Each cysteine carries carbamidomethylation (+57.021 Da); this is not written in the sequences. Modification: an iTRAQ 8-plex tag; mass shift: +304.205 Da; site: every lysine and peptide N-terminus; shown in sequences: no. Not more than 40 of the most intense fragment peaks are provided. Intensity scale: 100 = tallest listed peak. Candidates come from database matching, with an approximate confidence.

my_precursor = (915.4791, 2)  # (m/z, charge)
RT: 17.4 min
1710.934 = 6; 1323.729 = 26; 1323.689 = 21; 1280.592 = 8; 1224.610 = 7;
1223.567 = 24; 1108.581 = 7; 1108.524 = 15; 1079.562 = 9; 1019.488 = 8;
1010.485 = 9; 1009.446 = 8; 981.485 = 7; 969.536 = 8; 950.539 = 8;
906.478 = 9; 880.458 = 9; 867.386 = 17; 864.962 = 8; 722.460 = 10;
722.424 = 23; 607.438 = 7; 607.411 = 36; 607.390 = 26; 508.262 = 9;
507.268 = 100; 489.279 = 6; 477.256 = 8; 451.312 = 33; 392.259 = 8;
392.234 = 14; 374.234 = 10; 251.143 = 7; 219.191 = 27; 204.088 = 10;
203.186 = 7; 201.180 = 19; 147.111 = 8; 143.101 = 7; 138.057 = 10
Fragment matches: 451.31 is y1, 607.41 is y3, 722.42 is y4, 950.54 is y6, 1079.56 is y7, 1323.73 is y9, 392.23 is b1, 507.27 is b2, 1108.52 is b7, 1223.57 is b8, 1280.59 is b9, 906.48 is precursor-H2O^2
Proposed peptide: SDPFEEVN(+0.98)GVK [0.99]
Precursor error: -12.7 ppm
Explained intensity: 51%
Cleavages seen: 8 of 10
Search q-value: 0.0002

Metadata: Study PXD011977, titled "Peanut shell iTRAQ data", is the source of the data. Taxonomy: Arachis hypogaea. The sample: run type: fraction series; material: shell; extract: high-pH reversed-phase peptide fraction; itraq channels: mixed treatment conditions. Peptides were produced with trypsin as the protease. Run on TripleTOF 5600.